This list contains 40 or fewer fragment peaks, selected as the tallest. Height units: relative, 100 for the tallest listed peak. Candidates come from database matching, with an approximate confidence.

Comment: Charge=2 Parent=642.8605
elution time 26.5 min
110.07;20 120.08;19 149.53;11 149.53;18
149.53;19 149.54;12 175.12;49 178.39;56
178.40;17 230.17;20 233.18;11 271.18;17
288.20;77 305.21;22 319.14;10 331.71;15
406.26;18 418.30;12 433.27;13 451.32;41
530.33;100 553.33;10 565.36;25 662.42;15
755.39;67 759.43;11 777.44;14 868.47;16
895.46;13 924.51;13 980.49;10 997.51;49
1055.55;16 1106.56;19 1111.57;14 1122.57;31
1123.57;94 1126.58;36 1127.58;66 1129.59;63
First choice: [TMTpro]-TFSDIELR (0.99)
Molecular formula: C51[13C]7H94N12[15N]2O18 | Theoretical neutral mass: 1283.7046 Da | Precursor error: +1.4 ppm | Bonds covered: 6 of 7 | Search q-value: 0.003 | From protein: Protein CBP3, mitochondrial (CBP3, P21560) | Location: 190-197 | Measured neutral mass: 1283.706 Da | Order not shown by the fragments: S3-D4
Identified fragments: 120.08: imm. F | 175.12: y(1) | 271.18: y(2)-17 | 288.20: y(2) | 305.21: cleaved tag | 406.26: b(1) | 530.33: y(4) | 553.33: b(2) | 755.39: b(4) | 868.47: b(5) | 997.51: b(6)

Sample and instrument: In terms of species, the sample is from Saccharomyces cerevisiae. Experimental condition: strain: W303; material: cells; genotype: wild type; medium: YEPD (yeast extract, peptone, glucose); method: TMT isobaric labelling. Digest: trypsin. Fragmentation technique: HCD.